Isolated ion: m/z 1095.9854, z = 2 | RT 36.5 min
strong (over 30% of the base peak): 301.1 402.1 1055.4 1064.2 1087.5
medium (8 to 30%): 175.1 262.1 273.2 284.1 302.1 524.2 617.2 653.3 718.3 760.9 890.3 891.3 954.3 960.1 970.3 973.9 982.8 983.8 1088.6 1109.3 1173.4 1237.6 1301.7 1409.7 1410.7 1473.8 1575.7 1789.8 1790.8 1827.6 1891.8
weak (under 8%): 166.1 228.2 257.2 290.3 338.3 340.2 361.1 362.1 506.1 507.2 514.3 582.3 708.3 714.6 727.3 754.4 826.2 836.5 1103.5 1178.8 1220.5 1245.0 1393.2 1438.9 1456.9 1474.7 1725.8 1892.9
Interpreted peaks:
175.1,y1
262.1,y2
361.1,y3
524.2,y4
653.3,y5
754.4,y6
954.3,y8
1301.7,y11
1473.8,y13
1789.8,y16
301.1,b2
402.1,b3
617.2,b5
718.3,b6
890.3,b8
1237.6,b11
506.1,y4-H2O
507.2,y4-NH3
1220.5,b11-NH3
273.2,a2
891.3,b8+i
1474.7,y13+i
Sequence: YHTSQTGDEM(ox)ASLTEYVSR
How sure: 0.99
Modified residues: oxidation on M10 | Precursor mass error: +1.2 ppm | Share of listed intensity explained: 36% | Backbone bonds with an ion: 12 of 18 | Precursor neutral mass: 2189.956 Da | Order not shown by the fragments: Y1-H2, S4-Q5, G7-D8, E9-A11, S12-L13

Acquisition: Species of origin: Xenopus laevis. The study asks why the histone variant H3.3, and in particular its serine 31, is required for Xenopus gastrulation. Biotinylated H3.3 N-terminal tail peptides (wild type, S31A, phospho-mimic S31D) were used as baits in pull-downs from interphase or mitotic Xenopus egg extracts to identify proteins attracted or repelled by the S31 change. Conditions of this sample: material: egg extract; extract: biotinylated H3.3 N-terminal tail peptide pull-down, streptavidin beads. The protease here was trypsin. Which instrument and fragmentation? Orbitrap Fusion and HCD. Fragment masses are of low resolution, good to about 0.5 m/z.